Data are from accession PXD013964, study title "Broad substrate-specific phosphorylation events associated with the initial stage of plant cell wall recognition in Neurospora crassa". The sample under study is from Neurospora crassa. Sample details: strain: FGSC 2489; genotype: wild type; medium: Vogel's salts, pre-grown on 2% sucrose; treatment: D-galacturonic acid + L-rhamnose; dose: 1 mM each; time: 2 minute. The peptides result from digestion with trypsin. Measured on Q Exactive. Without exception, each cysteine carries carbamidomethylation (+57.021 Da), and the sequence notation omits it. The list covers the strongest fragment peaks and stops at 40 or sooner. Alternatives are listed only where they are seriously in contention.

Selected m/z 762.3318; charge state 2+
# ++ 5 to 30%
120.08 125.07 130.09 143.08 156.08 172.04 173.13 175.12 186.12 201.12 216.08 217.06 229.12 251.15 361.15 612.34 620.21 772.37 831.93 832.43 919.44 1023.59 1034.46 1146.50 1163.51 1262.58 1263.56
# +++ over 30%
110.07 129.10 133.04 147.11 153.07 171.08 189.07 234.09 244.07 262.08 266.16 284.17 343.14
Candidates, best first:
1) CTVEDFCNTIHK 0.99
Elemental formula: C63H98N18O22S2
Mass error: -3.5 ppm
Matched intensity: 74%
Bonds covered: 8 of 11
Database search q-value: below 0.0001
Protein: Developmentally regulated GTP-binding protein 1 (NCU00389, Q7RYS1)
Location: 317-328
Organism: Neurospora crassa
Observed mass: 1522.649 Da
Annotation:
* 147.11 = y1
* 284.17 = y2
* 612.34 = y5
* 772.37 = y6
* 919.44 = y7
* 1034.46 = y8
* 1163.51 = y9
* 1262.58 = y10
* 262.08 = b2
* 361.15 = b3
* 129.10 = y1-H2O
* 130.09 = y1-NH3
* 266.16 = y2-H2O
* 1146.50 = y9-NH3
* 244.07 = b2-H2O
* 343.14 = b3-H2O
* 133.04 = a1
* 234.09 = a2
* 173.13 = int. TV-CO
* 201.12 = int. TV
* 229.12 = int. VE
* 251.15 = int. IH
* 110.07 = imm H
* 120.08 = imm F